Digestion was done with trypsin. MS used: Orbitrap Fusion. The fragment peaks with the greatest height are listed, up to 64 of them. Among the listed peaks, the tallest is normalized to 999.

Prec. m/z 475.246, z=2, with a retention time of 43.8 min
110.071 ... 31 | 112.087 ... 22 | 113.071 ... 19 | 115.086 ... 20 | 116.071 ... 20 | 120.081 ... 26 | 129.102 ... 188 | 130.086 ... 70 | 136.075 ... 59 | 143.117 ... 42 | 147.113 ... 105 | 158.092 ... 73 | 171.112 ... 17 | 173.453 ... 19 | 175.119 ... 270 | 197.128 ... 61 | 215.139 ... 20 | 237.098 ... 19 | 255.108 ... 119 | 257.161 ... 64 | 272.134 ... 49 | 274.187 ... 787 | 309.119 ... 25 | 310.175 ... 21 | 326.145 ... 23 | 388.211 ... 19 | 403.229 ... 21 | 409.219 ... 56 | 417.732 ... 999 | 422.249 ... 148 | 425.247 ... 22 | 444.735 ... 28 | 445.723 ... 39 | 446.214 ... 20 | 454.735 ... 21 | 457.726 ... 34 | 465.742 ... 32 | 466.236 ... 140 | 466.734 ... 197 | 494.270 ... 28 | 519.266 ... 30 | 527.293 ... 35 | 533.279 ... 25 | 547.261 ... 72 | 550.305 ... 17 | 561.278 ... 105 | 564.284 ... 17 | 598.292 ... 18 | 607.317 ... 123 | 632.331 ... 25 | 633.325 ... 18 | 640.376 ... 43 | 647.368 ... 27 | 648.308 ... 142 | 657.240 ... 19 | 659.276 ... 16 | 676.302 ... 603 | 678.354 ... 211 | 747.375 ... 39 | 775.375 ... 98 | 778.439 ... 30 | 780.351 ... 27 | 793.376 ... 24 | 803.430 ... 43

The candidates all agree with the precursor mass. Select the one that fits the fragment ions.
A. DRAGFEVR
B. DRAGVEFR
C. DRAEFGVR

Pick A, DRAGFEVR. Tally of matched b and y ions: 10 for A, 7 for B and 8 for C.

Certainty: 0.99
Peaks accounted for: 112.087 (immonium R-NH3); 120.081 (immonium F); 158.092 (y1-NH3); 175.119 (y1); 255.108 (b2-NH3); 257.161 (y2-NH3); 272.134 (b2); 274.187 (y2); 326.145 (b3-NH3); 403.229 (y3); 409.219 (y7-NH3 2+); 417.732 (y7 2+); 466.236 (prec-H2O 2+); 466.734 (prec-NH3 2+); 519.266 (a5); 547.261 (b5); 607.317 (y5); 648.308 (a6); 659.276 (b6-NH3); 676.302 (b6); 678.354 (y6); 747.375 (a7); 775.375 (b7)